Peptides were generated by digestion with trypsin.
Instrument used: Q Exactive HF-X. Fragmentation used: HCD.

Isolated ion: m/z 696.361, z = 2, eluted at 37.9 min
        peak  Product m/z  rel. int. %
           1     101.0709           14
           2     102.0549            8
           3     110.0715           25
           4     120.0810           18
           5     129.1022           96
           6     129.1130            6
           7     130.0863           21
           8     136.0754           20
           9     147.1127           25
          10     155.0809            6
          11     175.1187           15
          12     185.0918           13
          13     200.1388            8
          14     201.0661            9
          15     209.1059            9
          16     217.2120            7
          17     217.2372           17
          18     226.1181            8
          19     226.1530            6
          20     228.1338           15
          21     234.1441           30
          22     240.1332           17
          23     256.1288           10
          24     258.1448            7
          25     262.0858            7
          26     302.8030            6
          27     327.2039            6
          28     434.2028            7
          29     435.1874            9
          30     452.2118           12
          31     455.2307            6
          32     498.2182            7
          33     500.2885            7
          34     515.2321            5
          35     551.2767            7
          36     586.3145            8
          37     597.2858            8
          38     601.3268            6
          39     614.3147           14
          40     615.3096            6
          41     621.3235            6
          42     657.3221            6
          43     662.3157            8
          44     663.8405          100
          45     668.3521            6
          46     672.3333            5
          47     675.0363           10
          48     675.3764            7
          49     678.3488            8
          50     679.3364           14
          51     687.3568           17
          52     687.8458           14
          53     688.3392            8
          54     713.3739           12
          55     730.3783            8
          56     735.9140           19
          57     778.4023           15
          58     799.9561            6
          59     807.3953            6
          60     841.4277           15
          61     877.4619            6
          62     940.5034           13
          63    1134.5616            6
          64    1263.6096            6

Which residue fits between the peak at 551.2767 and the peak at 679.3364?
Gap 128.0597: glutamine (Q), residue mass 128.0586.

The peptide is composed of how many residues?
Length: 11 residues.

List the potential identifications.
KEEQVVQVW[+31.9898]SK (highly likely, 90%)

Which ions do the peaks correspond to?
  101.0709 imm Q
  102.0549 imm E
  129.1022 y1-H2O
  130.0863 y1-NH3
  147.1127 y1
  234.1441 y2
  240.1332 b2-H2O
  258.1448 b2
  434.2028 y3-H2O
  435.1874 y3-NH3
  452.2118 y3
  498.2182 b4-NH3
  515.2321 b4
  551.2767 y4
  586.3145 a5
  597.2858 b5-NH3
  614.3147 b5
  662.3157 y5-NH3
  679.3364 y5
  687.3568 p-H2O^2
  687.8458 p-NH3^2
  713.3739 b6
  778.4023 y6
  841.4277 b7
  877.4619 y7
  940.5034 b8
  1134.5616 y9
  1263.6096 y10

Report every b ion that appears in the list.
b2, b4, b5, b6, b7 and b8.